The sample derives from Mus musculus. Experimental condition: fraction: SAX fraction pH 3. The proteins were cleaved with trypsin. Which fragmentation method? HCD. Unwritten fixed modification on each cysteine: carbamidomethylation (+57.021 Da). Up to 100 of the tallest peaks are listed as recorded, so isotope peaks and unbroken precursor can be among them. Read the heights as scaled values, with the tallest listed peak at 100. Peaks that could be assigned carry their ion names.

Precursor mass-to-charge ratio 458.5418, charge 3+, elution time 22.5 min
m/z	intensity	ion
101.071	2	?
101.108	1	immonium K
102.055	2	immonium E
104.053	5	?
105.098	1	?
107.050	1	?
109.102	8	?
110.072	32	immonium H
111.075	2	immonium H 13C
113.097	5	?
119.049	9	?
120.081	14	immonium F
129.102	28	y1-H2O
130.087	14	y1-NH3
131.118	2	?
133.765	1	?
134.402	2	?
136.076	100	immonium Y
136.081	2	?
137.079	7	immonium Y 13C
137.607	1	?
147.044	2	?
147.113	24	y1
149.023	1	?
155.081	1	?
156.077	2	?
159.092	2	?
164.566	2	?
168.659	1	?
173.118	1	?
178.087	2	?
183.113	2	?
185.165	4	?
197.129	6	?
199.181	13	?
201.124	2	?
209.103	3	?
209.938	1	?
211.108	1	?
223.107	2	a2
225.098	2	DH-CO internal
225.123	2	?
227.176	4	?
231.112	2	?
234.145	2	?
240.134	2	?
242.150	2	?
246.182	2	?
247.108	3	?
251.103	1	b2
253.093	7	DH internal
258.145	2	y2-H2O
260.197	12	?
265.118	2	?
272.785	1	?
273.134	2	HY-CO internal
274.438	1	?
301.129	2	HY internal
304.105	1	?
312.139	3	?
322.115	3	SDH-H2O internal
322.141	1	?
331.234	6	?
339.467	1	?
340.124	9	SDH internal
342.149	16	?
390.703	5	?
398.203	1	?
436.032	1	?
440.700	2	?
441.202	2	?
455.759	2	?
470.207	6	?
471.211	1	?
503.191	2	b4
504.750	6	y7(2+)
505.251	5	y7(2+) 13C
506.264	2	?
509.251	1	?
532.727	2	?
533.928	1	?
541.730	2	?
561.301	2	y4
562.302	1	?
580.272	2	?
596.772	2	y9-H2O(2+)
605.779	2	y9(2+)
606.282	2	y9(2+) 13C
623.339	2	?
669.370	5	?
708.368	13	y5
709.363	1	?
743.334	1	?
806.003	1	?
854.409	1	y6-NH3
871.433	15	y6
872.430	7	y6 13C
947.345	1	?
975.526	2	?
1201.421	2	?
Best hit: YSDHYFEREK
Confidence in the match: firm, 99%
Other candidates: none
Chemical formula: C62H84N16O20 | Calculated monoisotopic mass: 1372.6048 Da | Explained intensity: 61% | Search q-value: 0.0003 | Species: Mus musculus | Residues the ladder does not order: E7-E9